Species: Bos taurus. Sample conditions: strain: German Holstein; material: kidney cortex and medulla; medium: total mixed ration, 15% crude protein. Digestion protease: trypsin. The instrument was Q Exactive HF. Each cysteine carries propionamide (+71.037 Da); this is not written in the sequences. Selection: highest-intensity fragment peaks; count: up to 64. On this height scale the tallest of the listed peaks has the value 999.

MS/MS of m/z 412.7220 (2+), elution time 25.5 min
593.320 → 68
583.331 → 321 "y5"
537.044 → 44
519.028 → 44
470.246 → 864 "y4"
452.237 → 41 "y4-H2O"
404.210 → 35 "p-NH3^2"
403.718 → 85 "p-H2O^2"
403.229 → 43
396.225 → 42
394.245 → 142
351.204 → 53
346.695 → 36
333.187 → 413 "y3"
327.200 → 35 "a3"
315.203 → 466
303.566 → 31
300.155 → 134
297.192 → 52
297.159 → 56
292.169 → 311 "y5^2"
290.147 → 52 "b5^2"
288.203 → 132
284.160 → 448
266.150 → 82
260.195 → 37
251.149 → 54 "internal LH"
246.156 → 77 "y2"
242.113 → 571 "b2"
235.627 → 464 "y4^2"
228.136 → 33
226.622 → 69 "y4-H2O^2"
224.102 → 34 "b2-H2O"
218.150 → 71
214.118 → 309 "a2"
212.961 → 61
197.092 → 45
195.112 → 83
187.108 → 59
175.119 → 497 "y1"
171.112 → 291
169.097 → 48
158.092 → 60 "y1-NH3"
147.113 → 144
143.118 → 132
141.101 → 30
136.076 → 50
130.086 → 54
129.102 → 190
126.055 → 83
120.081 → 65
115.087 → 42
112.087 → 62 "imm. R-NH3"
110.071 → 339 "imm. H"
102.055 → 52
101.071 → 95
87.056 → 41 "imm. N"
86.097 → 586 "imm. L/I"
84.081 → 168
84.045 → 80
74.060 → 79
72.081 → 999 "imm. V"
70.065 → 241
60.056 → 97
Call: [+27.9949]-NVLHSAR
Confidence: 85%
Could also be: something unlisted (15%)
PTMs: formylation on the N-terminus
Elemental formula: C34H57N13O11
Monoisotopic mass: 823.4301 Da
Error: -0.7 ppm
Share of listed intensity explained: 60%
Bond coverage: 5 of 6
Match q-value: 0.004
Protein: Fumarate hydratase, mitochondrial (FH, Q148D3)
Protein positions: 415-421
Species: Bos taurus